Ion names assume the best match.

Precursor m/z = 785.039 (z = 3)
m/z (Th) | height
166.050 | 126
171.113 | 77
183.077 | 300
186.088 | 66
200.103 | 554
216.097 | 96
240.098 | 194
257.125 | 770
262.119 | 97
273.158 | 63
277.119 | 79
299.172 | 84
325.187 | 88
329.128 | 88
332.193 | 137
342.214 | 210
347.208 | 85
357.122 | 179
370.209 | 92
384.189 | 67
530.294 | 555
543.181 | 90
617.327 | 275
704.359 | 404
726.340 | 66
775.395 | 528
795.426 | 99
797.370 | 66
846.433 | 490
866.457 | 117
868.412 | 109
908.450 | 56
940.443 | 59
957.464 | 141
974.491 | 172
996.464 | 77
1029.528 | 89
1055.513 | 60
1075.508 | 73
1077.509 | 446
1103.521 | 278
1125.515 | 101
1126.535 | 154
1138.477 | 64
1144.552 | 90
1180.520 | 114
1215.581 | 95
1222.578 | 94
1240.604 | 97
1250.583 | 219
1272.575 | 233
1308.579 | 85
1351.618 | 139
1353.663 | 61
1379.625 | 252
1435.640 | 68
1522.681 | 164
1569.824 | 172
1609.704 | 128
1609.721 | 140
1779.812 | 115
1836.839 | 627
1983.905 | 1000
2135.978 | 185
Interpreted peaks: 332.193 is y3 +GQK; 530.294 is y5 +PT; 617.327 is y6 +S; 704.359 is y7 +S; 775.395 is y8 +A; 846.433 is y9 +A; 974.491 is y10 +Q; 1125.515 is y11 +E(+21.98); 1272.575 is y12 +F; 1435.640 is y13 +Y; 1522.681 is y14 +S; 1609.704 is y15 +S; 1779.812 is y17 +GL; 1836.839 is y18 +G; 1983.905 is y19 +F; 1077.509 is y21++ +GL; 200.103 is b2 +AQ; 257.125 is b3 +G; 370.209 is b4 +L; 1379.625 is b13; 957.464 is y10-NH3; 183.077 is b2-NH3; 240.098 is b3-NH3; 342.214 is a4; 171.113 is int GL; 186.088 is int QG; 262.119 is int FGG; 299.172 is int QGL; 384.189 is int PTGQ
Suggested sequence: AQGLFGGLSSYFEQAASSPTGQK and a sodium ion in place of a proton (+21.982 Da), position not fixed by the fragments (prob. 90%)

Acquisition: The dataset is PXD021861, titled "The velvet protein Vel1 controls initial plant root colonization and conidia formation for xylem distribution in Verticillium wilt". Organism of origin: Verticillium dahliae JR2. Recorded for this sample: strain: JR2; material: mycelium; medium: potato dextrose medium; time: 72 h growth; extract: GFP-Trap affinity pull-down. Cleavage enzyme: trypsin. The instrument used was Q Exactive HF. The peak lists were processed by MaxQuant, which moves fragments of known charge to their 1+ m/z.